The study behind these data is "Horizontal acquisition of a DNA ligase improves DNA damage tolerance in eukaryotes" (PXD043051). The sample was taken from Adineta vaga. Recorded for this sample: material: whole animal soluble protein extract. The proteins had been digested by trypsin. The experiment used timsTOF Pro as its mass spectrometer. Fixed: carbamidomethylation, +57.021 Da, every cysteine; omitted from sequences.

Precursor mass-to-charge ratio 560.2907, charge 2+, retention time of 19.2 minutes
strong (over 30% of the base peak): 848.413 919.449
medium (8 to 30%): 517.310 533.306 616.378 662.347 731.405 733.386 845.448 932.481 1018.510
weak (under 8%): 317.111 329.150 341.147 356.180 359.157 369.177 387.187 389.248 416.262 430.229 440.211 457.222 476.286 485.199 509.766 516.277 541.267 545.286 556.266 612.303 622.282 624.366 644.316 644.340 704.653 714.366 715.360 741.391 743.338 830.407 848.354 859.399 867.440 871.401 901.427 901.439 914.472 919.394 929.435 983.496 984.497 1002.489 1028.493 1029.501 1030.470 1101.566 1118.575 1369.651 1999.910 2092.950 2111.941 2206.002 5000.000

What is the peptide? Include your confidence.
{"TVADAEGSTLR": "99%"}

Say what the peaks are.
389.248: y3+ +TLR | 476.286: y4+ +S | 533.306: y5+ +G | 662.347: y6+ +E | 733.386: y7+ +A | 848.413: y8+ +D | 919.449: y9+ +A | 1018.510: y10+ +V | 509.766: y10++ | 387.187: b4+ | 516.277: y5-NH3+ | 644.340: y6-H2O+ | 830.407: y8-H2O+ | 901.439: y9-H2O+ | 369.177: b4-H2O+ | 440.211: b5-H2O+

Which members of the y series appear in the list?
y3, y4, y5, y6, y7, y8, y9 and y10.

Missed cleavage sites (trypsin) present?
Zero missed sites.

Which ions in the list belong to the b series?
b4.